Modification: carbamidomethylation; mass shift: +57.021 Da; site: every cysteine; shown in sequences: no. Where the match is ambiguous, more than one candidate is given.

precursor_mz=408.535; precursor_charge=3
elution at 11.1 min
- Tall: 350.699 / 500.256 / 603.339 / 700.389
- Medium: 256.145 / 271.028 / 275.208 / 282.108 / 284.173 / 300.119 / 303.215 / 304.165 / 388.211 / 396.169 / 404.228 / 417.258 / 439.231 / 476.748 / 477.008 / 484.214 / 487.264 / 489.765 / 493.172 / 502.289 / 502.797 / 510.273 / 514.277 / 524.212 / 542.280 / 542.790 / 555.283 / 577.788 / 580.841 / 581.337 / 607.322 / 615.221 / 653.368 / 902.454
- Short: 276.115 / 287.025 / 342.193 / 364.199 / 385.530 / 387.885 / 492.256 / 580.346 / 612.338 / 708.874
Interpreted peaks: 303.215 y2+ +KR, 417.258 y3+ +N, 603.339 y4+ +W, 700.389 y5+ +P, 350.699 y5++, 902.454 y7+ +SD, 500.256 y8++ +P, 524.212 b5+, 282.108 internal PSD-H2O, 300.119 internal PSD
Assignment: SHPSDPWNKR
Assignment confidence: 99%
Could also be: -
Modifications: none
Molecular formula: C53H78N18O16
Backbone bonds with an ion: 6 of 9
From protein: NADH-quinone oxidoreductase subunit I (nuoI, Q1D8T0)
Species: Myxococcus xanthus
Measured neutral mass: 1222.583 Da
Order not fixed by the main ion series: S1-H2, S4-D5, K9-R10

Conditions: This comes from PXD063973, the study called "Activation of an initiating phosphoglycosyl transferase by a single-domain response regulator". Taxon: Myxococcus xanthus DK 1622. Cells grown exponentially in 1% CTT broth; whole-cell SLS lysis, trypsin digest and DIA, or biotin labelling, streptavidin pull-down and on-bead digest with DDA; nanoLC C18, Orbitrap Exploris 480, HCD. Recorded for this sample: strain: DK1622 background; material: cells. Proteins were digested with trypsin. Acquisition: HCD on Orbitrap Exploris 480.